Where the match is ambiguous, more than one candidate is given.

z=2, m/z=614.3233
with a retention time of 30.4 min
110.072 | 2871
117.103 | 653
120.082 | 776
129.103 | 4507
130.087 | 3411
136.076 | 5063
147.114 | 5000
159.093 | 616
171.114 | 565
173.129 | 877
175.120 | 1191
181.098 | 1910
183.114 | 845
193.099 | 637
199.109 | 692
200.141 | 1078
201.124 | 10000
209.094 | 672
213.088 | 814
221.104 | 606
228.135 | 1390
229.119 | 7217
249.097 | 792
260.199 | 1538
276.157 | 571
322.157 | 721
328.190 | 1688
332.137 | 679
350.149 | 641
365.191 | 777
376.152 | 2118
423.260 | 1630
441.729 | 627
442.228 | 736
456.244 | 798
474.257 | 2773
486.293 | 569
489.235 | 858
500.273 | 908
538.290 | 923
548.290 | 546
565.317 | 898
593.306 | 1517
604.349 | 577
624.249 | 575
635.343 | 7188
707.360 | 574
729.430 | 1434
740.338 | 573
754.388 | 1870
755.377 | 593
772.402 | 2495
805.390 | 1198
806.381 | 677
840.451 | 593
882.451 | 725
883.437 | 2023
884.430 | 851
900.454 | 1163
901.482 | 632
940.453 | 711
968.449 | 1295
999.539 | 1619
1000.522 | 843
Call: DLVQHPDYLK
Est. probability: 99%
Elemental formula: C56H86N14O17
Theoretical neutral mass: 1226.6295 Da
Mass error: +2.0 ppm
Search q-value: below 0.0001
Observed mass: 1226.632 Da
Order not shown by the fragments: D1-L2
Matched peaks: 201.124 = a2, 229.119 = b2, 635.343 = y5, 136.076 = immonium Y, 147.114 = y1, 129.103 = y1-H2O, 130.087 = y1-NH3, 110.072 = immonium H, 772.402 = y6, 376.152 = int PDY, 883.437 = y7-NH3, 754.388 = y6-H2O, 328.190 = b3, 423.260 = y3, 999.539 = y8, 260.199 = y2, 593.306 = b5, 228.135 = int VQ, 968.449 = b8, 805.390 = b7, 900.454 = y7, 200.141 = int VQ-CO, 538.290 = y4, 500.273 = y8(2+), 489.235 = int PDYL, 213.088 = int PD, 456.244 = b4, 882.451 = y7-H2O, 940.453 = a8, 350.149 = int HPD, 441.729 = y7-H2O(2+), 755.377 = y6-NH3, 548.290 = y9-NH3(2+)

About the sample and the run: The protein sample was treated with trypsin for digestion. MS2 fragmentation method: HCD.